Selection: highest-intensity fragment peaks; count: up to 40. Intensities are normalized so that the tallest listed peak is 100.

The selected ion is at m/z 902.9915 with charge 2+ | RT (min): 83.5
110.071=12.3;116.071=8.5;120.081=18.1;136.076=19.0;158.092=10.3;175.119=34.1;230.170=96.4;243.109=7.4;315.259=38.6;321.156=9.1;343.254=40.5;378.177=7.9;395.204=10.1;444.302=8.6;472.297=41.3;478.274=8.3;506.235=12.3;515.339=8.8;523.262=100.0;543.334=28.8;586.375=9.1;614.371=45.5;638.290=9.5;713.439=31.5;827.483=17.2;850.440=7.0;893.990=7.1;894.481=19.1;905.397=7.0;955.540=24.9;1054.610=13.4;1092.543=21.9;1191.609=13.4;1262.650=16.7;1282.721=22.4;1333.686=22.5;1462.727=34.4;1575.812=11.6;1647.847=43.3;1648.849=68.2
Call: [TMT6plex]-IEAAVNQVLDQGYR
Chance of being right: 0.99
Precursor mass error: +0.1 ppm
Matched intensity: 82%
Bond coverage: 12 of 13
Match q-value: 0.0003
Taxon: Synechococcus elongatus
Neutral mass: 1803.968 Da
Residues whose order the peaks leave open: G12-Y13
What each peak is:
110.071=12.3 "n/a";116.071=8.5 "n/a";120.081=18.1 "n/a";136.076=19.0 "immonium Y";158.092=10.3 "y1-NH3";175.119=34.1 "y1";230.170=96.4 "intact tag";243.109=7.4 "int. NQ";315.259=38.6 "a1";321.156=9.1 "y2-NH3";343.254=40.5 "b1";378.177=7.9 "y3-NH3";395.204=10.1 "y3";444.302=8.6 "a2";472.297=41.3 "b2";478.274=8.3 "n/a";506.235=12.3 "y4-NH3";515.339=8.8 "a3";523.262=100.0 "y4";543.334=28.8 "b3";586.375=9.1 "a4";614.371=45.5 "b4";638.290=9.5 "y5";713.439=31.5 "b5";827.483=17.2 "b6";850.440=7.0 "y7";893.990=7.1 "p-H2O++";894.481=19.1 "p-NH3++";905.397=7.0 "n/a";955.540=24.9 "b7";1054.610=13.4 "b8";1092.543=21.9 "y9";1191.609=13.4 "y10";1262.650=16.7 "y11";1282.721=22.4 "b10";1333.686=22.5 "y12";1462.727=34.4 "y13";1575.812=11.6 "n/a";1647.847=43.3 "n/a";1648.849=68.2 "n/a"

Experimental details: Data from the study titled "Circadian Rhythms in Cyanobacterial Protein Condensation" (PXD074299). The sample is from Synechococcus elongatus PCC 7942 = FACHB-805. Conditions of this sample: strain: PCC 7942; time: dawn; extract: insoluble pellet fraction. The proteins were cleaved with trypsin. Instrument used: Orbitrap Fusion Lumos. Fragmentation used: HCD.